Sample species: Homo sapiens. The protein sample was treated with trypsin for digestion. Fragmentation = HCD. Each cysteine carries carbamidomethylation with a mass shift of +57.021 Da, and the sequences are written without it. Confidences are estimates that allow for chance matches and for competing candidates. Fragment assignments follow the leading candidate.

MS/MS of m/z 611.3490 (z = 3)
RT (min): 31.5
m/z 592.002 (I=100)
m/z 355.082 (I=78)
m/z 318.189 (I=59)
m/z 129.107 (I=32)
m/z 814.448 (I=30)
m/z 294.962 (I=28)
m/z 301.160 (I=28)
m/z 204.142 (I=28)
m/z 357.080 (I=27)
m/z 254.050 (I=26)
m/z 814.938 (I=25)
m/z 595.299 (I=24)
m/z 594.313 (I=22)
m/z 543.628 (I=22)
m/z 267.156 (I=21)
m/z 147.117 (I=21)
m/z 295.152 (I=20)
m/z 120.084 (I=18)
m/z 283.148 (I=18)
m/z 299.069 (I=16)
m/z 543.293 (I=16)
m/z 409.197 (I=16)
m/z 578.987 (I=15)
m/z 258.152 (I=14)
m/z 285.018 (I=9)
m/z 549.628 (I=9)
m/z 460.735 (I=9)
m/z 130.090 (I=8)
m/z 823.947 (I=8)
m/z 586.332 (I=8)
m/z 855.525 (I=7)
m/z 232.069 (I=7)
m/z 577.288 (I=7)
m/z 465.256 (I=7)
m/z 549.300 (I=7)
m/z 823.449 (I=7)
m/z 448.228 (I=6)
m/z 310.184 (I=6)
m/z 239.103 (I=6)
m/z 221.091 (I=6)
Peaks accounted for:
  595.299 y5-NH3
Proposed peptide: [Carbamyl]-IPKIQKLLQDFFNGK (tentative, 60%); else other (tentative, 40%)